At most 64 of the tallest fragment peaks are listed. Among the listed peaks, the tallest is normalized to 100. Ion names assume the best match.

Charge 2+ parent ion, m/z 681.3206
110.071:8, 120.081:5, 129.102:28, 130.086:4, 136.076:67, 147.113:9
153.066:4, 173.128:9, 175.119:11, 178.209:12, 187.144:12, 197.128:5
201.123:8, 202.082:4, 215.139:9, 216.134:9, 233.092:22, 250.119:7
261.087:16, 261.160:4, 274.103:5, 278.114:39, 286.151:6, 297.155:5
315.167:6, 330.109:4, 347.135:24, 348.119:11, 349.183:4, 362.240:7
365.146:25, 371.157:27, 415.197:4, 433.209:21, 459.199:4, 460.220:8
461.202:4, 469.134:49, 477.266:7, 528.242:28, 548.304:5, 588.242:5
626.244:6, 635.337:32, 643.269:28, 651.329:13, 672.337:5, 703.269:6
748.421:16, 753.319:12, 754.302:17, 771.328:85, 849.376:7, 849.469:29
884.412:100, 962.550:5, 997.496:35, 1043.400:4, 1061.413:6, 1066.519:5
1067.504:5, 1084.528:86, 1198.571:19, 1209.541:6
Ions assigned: 147.113 -> y_1 +K, 1084.528 -> y_9, 1198.571 -> y_10 +N, 278.114 -> b_2 +YN, 129.102 -> y_1-H2O, 130.086 -> y_1-NH3, 1066.519 -> y_9-H2O, 1067.504 -> y_9-NH3, 261.087 -> b_2-NH3, 250.119 -> a_2, 110.071 -> immonium H, 136.076 -> immonium Y
Sequence: YNHIN[Deamidated]EISQN[Deamidated]K
Estimated probability: 75%
Other possibilities: YNHINEISQ[Deamidated]N[Deamidated]K, probability 15%; YNHIN[Deamidated]EISQ[Deamidated]NK, probability 10%
Measured neutral mass: 1360.627 Da

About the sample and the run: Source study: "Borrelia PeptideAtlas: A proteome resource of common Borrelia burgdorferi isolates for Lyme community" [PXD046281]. Derived from Borreliella burgdorferi. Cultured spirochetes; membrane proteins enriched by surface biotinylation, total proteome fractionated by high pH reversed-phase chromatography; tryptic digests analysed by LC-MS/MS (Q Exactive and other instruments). Experimental condition: run type: fraction series; strain: B31-5A4; extract: total proteome, high pH reversed-phase fractionation; fraction: fraction 2.